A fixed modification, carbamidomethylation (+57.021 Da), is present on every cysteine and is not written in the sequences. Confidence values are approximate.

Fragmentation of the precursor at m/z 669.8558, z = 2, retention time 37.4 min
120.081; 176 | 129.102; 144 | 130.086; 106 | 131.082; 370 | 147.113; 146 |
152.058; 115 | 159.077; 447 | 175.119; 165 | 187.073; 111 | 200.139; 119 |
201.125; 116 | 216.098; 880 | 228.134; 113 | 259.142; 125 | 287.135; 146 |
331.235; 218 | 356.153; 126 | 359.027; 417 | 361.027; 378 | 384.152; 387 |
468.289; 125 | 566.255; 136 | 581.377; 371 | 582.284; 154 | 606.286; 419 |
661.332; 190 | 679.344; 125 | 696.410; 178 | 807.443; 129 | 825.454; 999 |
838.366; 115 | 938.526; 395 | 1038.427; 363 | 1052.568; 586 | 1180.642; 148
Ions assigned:
147.113,y1
331.235,y3
468.289,y4
581.377,y5
696.410,y6
825.454,y7
938.526,y8
1052.568,y9
1180.642,y11
159.077,b2
216.098,b3
287.135,b4
129.102,y1-H2O
130.086,y1-NH3
807.443,y7-H2O
384.152,b5-NH3
131.082,a2
259.142,a4
661.332,p-NH3^2
200.139,internal-NI-CO
228.134,internal-NI
Top hit: SAGANIEDIHALK
Reliability: 0.99
Mods: none | Elemental formula: C57H95N17O20 | Calculated mass: 1337.6939 Da | Bond coverage: 10 of 12 | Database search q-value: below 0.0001 | Precursor neutral mass: 1337.697 Da

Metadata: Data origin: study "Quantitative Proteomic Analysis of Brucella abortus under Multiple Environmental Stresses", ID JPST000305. Organism: Brucella abortus. Sample details: strain: 104-M; material: cells. Proteins were cut into peptides with trypsin. Spectrometer: Q Exactive.